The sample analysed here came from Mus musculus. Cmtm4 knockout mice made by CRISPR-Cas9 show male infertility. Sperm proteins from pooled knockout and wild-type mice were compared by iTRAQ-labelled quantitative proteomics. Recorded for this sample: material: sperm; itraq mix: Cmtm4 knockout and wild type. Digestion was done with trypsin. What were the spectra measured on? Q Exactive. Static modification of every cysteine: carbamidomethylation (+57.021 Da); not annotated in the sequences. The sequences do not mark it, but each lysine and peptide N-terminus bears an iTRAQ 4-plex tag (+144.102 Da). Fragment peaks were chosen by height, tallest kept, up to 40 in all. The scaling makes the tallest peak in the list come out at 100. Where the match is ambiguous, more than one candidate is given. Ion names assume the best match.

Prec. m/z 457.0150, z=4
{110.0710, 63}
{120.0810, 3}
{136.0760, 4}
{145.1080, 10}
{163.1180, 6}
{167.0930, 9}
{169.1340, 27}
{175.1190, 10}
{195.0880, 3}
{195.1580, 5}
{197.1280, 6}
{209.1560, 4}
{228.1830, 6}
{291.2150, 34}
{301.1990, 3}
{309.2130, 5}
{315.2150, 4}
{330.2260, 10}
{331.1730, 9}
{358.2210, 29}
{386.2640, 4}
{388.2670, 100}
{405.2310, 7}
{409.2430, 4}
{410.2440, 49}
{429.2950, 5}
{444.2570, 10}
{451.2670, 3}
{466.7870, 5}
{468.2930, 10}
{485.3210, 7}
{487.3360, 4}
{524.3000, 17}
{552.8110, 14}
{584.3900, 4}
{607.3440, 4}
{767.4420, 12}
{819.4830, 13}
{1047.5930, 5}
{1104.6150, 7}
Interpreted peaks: 388.2670 y(2); 110.0710 H immonium; 410.2440 b(5)^2; 291.2150 y(1); 169.1340 internal-PV-28; 524.3000 b(7)^2; 552.8110 b(8)^2; 819.4830 b(5); 145.1080 whole tag; 167.0930 internal-GH-28; 1104.6150 b(8); 197.1280 internal-PV; 1047.5930 b(7); 309.2130 b(3)^2; 466.7870 b(6)^2; 584.3900 y(4); 209.1560 b(1)^2; 487.3360 y(3); 195.0880 internal-GH
Likeliest peptide: KISSDLDGHPVPK
ID confidence: 0.90
Other contenders: nothing close
Formula: C73[13C]9H137N20[15N]3O23; Calculated monoisotopic mass: 1824.0471 Da; Intensity explained: 71%; Cleavages seen: 10 of 12; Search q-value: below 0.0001; Taxon: Mus musculus